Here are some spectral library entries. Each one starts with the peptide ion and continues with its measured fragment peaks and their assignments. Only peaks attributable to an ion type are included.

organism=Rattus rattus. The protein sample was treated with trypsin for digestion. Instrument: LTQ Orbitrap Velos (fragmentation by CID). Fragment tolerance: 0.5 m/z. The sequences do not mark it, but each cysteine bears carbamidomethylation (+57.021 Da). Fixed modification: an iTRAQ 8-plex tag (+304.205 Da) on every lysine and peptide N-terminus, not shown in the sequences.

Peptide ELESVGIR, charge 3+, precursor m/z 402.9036
175.1 (18%) "y1"
266.2 (6%) "y5++"
274.3 (10%) "b2++"
288.3 (10%) "y2"
338.8 (18%) "b3++"
345.3 (87%) "y3"
373.4 (22%) "b4-H2O++"
378.3 (36%) "y7-H2O++"
422.8 (44%) "b5-H2O++"
431.8 (34%) "b5++"
434.3 (100%) "b1"
435.3 (7%) "b1 iso1"
444.3 (9%) "y4"
460.3 (33%) "b6++"
529.4 (6%) "b2-H2O"
531.3 (39%) "y5"
547.3 (29%) "b2"
642.4 (14%) "y6-H2O"
660.4 (5%) "y6"
676.4 (12%) "b3"
745.4 (19%) "b4-H2O"
763.5 (5%) "b4"
Estimated probability: 99%

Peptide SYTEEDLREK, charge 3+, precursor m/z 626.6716
392.4 (2%) "b1"
425.4 (100%) "y4++"
451.4 (6%) "y1"
483.0 (3%) "y5++"
527.3 (3%) "a2"
547.4 (10%) "y6++"
555.4 (4%) "b2"
562.3 (5%) "y2-H2O"
580.4 (7%) "y2"
649.9 (3%) "b8++"
714.6 (4%) "b9++"
719.6 (3%) "y3-NH3"
743.9 (7%) "y9++"
785.5 (6%) "b4"
914.7 (4%) "b5"
1029.5 (49%) "b6"
1030.5 (20%) "b6 iso1"
Estimated probability: 99%